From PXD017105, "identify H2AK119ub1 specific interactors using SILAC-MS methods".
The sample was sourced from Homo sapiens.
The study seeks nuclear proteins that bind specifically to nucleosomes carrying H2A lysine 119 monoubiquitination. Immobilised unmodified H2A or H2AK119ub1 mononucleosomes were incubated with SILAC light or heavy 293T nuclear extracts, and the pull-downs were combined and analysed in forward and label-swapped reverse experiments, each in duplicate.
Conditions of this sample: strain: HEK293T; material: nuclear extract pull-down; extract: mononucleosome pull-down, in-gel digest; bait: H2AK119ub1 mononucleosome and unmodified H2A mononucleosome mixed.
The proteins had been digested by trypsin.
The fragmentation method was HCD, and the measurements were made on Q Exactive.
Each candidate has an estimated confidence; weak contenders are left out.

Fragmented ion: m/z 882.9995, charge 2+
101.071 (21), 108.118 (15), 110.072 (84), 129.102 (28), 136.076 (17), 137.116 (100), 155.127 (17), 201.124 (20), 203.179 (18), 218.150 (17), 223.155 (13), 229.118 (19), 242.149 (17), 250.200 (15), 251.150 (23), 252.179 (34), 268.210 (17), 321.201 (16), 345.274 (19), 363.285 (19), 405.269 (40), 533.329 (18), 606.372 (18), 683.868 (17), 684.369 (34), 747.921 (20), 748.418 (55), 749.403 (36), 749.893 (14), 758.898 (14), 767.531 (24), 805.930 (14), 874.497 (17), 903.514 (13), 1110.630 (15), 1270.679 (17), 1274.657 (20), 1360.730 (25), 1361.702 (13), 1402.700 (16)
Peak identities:
y1 +K(+8)	155.127
y2 +L	268.210
y3 +H	405.269
y4 +Q	533.329
y7 +EQI	903.514
y10 +DQQ	1274.657
y11 +Q	1402.700
b2 +K(+8)L	250.200
b3 +I	363.285
b5 +QD	606.372
b11	1360.730
b12^2 +H	749.403
b13^2 +L	805.930
y1-H2O	137.116
y12-NH3^2	749.893
b3-H2O	345.274
prec-NH3^2	874.497
int. HL-CO	223.155
int. IQ	242.149
int. HL	251.150
imm(Q)	101.071
imm(H)	110.072
Candidate sequences:
#1 K(+8)LIQDQQEQIQHLK(+8) (almost certain)
Molecular formula: C64[13C]12H129N19[15N]4O24
Precursor error: -1.2 ppm
Bonds covered: 9 of 13
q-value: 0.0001
Source protein: DNA repair protein RAD50 (RAD50, Q92878)
Protein's organism: Homo sapiens
Order not fixed by the main ion series: K1-L2, E8-I10